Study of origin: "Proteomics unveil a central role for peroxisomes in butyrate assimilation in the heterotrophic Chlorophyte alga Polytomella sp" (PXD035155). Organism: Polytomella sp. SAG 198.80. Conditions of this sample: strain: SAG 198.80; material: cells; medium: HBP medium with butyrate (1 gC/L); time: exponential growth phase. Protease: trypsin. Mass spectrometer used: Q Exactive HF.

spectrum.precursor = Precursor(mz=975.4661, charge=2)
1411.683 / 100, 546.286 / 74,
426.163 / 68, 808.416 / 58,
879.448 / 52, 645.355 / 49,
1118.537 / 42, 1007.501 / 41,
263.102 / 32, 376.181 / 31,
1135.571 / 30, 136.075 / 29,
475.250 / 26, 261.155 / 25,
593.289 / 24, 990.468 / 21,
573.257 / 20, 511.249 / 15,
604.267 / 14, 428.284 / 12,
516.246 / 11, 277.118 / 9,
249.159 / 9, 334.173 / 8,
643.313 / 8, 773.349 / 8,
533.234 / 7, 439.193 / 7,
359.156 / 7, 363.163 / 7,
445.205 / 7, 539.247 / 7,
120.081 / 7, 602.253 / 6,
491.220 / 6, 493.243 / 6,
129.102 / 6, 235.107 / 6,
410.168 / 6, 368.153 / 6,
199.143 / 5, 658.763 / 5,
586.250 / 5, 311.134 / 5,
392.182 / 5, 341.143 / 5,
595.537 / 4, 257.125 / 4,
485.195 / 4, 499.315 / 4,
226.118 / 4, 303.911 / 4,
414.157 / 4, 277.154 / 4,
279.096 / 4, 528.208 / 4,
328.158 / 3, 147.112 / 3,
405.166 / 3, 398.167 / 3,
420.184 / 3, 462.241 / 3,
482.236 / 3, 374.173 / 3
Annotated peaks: 147.112 is y1 +K, 261.155 is y2 +N, 376.181 is y3 +D, 475.250 is y4 +V, 546.286 is y5 +A, 645.355 is y6 +V, 808.416 is y7 +Y, 879.448 is y8 +A, 1135.571 is y10 +QQ, 1411.683 is y12 +FE, 263.102 is b2 +FD, 426.163 is b3 +Y, 539.247 is b4 +I, 129.102 is y1-18, 359.156 is y3-17, 1118.537 is y10-17, 235.107 is a2, 398.167 is a3, 249.159 is int(YI-28), 257.125 is int(QQ), 277.118 is int(FE), 277.154 is int(YI), 279.096 is int(DY), 328.158 is int(QQA), 334.173 is int(AYV), 363.163 is int(QAY), 392.182 is int(DYI), 491.220 is int(QQAY), 533.234 is int(FEQQ), 120.081 is F immonium, 136.075 is Y immonium
Proposed peptides:
#1 FDYIFEQQAYVAVDNK, firm, 99%
Modifications: none; Share of listed intensity explained: 72%; Cleavages seen: 12 of 15; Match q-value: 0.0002; Observed mass: 1948.918 Da; Order not shown by the fragments: F1-D2, F5-E6